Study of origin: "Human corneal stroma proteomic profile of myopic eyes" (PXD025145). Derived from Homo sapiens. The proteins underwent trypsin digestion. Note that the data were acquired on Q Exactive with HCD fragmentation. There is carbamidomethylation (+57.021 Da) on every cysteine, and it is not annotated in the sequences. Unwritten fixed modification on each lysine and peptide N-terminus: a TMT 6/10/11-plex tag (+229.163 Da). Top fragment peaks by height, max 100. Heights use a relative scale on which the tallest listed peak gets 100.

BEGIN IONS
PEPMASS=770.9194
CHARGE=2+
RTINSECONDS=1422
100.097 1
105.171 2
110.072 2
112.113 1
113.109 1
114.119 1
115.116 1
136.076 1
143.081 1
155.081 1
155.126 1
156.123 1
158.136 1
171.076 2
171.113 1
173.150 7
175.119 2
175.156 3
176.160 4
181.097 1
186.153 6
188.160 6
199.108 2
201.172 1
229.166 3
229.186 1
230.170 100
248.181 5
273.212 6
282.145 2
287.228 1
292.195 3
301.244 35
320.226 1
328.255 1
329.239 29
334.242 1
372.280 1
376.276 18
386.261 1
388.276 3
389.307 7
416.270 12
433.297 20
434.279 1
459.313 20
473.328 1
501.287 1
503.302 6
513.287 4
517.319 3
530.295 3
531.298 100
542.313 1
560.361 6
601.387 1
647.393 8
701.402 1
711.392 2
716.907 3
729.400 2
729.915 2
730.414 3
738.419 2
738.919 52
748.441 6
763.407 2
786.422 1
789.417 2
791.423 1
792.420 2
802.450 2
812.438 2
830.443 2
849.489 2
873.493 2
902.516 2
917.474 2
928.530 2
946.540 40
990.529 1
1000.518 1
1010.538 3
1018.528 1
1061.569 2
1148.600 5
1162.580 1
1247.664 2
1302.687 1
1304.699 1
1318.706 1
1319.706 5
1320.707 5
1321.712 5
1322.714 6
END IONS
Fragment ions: 230.170: whole tag, 301.244: a1+, 329.239: b1+, 376.276: y1+, 388.276: a2+, 416.270: b2+, 459.313: y2-CH4SO+, 503.302: a3+, 513.287: b3-H2O+, 531.298: b3+, 560.361: y3-CH4SO+, 647.393: y4-CH4SO+, 701.402: a5+, 711.392: y4+, 729.400: b5+, 738.919: prec-CH4SO++, 748.441: y5-CH4SO+, 802.450: a6+, 812.438: y5+, 830.443: b6+, 849.489: y6-CH4SO+, 917.474: b7+, 946.540: y7-CH4SO+, 990.529: a8+, 1000.518: b8-H2O+, 1010.538: y7+, 1018.528: b8+, 1061.569: y8-CH4SO+, 1148.600: y9-CH4SO+
First choice: VSDPTTSTM[Oxidation]K
Probability correct: 99%
Theoretical neutral mass: 1539.8220 Da; Matched intensity: 73%; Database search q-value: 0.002; Protein match: Collagen alpha-1(XII) chain (COL12A1, Q99715)